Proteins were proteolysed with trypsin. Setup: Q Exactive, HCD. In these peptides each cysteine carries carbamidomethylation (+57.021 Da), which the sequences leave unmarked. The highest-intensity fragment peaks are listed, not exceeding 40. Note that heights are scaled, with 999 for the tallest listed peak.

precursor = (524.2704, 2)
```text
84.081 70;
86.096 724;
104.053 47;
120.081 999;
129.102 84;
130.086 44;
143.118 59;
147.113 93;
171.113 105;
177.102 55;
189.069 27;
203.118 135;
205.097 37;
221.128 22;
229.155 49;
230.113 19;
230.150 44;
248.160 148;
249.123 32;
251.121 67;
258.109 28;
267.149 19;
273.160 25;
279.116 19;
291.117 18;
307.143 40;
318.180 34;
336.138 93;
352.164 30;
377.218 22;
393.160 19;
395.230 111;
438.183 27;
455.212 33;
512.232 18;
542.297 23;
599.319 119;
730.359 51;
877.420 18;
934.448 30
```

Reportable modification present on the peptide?
None to report.

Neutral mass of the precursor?
In daltons, 1046.526, from (m/z − 1.00728) × 2.

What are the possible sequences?
  LGFMGFFTK | 99%

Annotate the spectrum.
y1 (147.11); y2 (248.16); y3 (395.23); y4 (542.30); y5 (599.32); y6 (730.36); y7 (877.42); y8 (934.45); b2 (171.11); b3 (318.18); y1-H2O (129.10); y1-NH3 (130.09); y2-H2O (230.15); y3-H2O (377.22); a2 (143.12); int GF-CO (177.10); int MG (189.07); int GF (205.10); int FT-CO (221.13); int FT (249.12); int FM-CO (251.12); int FM (279.12); int GFM (336.14); int GFF (352.16); int GFMG (393.16); imm(K-NH3) (84.08); imm(L/I) (86.10); imm(M) (104.05); imm(F) (120.08)